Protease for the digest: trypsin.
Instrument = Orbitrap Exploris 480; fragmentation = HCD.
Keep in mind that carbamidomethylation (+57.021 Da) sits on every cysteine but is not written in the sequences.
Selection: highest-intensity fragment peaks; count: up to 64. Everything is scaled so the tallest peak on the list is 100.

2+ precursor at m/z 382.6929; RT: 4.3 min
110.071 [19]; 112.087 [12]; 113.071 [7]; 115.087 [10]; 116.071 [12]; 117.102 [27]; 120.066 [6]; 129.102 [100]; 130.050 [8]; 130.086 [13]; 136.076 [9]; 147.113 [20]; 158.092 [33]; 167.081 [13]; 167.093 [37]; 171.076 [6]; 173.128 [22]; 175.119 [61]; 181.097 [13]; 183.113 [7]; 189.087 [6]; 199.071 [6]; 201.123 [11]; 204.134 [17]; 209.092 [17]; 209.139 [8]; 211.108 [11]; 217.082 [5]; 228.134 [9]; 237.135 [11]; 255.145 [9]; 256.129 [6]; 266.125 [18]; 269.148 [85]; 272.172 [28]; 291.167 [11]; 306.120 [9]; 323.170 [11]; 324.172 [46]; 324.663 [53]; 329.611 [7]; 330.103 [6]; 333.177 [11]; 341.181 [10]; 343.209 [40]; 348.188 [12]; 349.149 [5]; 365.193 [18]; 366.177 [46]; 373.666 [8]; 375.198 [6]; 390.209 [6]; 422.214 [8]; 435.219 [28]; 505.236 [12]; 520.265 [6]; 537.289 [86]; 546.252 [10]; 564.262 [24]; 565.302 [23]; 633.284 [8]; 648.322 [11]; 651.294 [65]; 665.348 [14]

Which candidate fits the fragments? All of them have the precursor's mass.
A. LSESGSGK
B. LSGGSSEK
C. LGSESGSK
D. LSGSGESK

A, LSESGSGK. Matches among the b and y ions: 8 for A, 4 for B, 3 for C and 4 for D.

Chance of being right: 0.99
Assigned peaks: y1-H2O (129.102); y1-NH3 (130.086); y1 (147.113); a2 (173.128); b2-H2O (183.113); b2 (201.123); y2 (204.134); y3 (291.167); y4 (348.188); y5 (435.219); y6-H2O (546.252); y6 (564.262); y7-H2O (633.284); y7 (651.294)